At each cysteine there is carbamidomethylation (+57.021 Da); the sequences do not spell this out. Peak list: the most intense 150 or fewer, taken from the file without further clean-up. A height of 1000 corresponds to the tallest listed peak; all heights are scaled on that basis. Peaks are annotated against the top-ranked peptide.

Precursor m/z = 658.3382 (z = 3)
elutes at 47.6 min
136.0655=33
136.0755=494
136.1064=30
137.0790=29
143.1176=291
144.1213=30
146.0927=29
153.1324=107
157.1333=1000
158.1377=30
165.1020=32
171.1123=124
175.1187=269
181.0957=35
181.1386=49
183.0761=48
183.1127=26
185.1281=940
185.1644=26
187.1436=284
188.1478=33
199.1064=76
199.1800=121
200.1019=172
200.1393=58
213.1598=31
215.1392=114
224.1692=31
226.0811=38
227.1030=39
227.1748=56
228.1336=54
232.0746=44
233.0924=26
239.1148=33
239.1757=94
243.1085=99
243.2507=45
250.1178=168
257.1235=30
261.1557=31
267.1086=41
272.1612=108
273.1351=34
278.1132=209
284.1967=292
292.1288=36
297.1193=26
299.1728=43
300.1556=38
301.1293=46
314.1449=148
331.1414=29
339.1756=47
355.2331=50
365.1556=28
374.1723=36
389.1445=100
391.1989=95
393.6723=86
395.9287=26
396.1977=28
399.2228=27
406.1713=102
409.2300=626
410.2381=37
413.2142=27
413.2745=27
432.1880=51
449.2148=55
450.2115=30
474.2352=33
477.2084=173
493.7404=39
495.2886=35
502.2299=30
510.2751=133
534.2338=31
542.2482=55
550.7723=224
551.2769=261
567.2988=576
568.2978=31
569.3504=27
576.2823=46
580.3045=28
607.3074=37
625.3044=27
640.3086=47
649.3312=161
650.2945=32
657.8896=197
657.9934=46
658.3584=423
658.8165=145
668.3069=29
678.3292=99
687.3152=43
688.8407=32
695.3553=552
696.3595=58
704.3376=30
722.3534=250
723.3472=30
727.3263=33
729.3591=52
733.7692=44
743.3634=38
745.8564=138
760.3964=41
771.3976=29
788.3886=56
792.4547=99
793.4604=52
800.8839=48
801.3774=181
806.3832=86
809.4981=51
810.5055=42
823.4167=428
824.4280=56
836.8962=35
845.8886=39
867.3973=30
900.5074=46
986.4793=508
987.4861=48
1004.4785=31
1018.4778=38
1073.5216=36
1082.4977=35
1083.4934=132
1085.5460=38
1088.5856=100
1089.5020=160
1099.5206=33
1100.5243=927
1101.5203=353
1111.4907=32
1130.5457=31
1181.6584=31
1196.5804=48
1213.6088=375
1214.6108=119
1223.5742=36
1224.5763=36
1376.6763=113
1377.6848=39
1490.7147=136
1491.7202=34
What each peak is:
  175.1187 y(1)
  409.2300 y(3)
  510.2751 y(4)
  567.2988 y(5)
  695.3553 y(6)
  823.4167 y(7)
  986.4793 y(8)
  493.7404 y(8)++
  1100.5243 y(9)
  550.7723 y(9)++
  1213.6088 y(10)
  607.3074 y(10)++
  1376.6763 y(11)
  688.8407 y(11)++
  1490.7147 y(12)
  745.8564 y(12)++
  185.1281 b(2)
  284.1967 b(3)
  355.2331 b(4)
  760.3964 b(7)
  678.3292 y(6)-NH3
  339.1756 y(6)-H2O++
  806.3832 y(7)-NH3
  1082.4977 y(9)-H2O
  1083.4934 y(9)-NH3
  542.2482 y(9)-NH3++
  1196.5804 y(10)-NH3
  800.8839 y(13)-H2O++
  801.3774 y(13)-NH3++
  836.8962 y(14)-NH3++
  580.3045 b(6)-NH3
  743.3634 b(7)-NH3
  157.1333 a(2)
  143.1176 int. VA-CO
  171.1123 int. VA
  181.0957 int. TP-H2O
  185.1644 int. LV-CO
  199.1064 int. TP
  200.1019 int. AQ
  200.1393 int. IN-CO
  213.1598 int. LV
  228.1336 int. IN
  243.1085 int. QN
  250.1178 int. NY-CO
  257.1235 int. QQ
  278.1132 int. NY
  292.1288 int. YQ
  299.1728 int. VAQ
  314.1449 int. AQN
  391.1989 int. NYI
  406.1713 int. QNY
  413.2142 int. VAQN
  477.2084 int. AQNY
  534.2338 int. NYQQ
  136.0755 immonium Y
  137.0790 immonium Y M+1
  144.1213 int. VA-CO M+1
  158.1377 a(2) M+1
  551.2769 y(9)++ M+1
  568.2978 y(5) M+1
  696.3595 y(6) M+1
  987.4861 y(8) M+1
  1101.5203 y(9) M+1
  1214.6108 y(10) M+1
  1377.6848 y(11) M+1
  1491.7202 y(12) M+1
Proposed peptide: ALVAQNYINYQQGTPHR (high)
Mods: none | Monoisotopic mass: 1971.9915 Da | Precursor mass error: +0.6 ppm | Cleavages seen: 14 of 16 | Observed mass: 1971.993 Da

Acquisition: Source species: Homo sapiens. Conditions of this sample: strain: HCA2-hTert; material: primary fibroblasts; genotype: ATG7 knockout; treatment: heavy SILAC labeling (13C6 Arg, 13C6 Lys); time: 4 days of labeling; medium: SILAC MEM with 15% dialyzed FBS; setting: confluent quiescent culture. MS2 fragmentation method: HCD.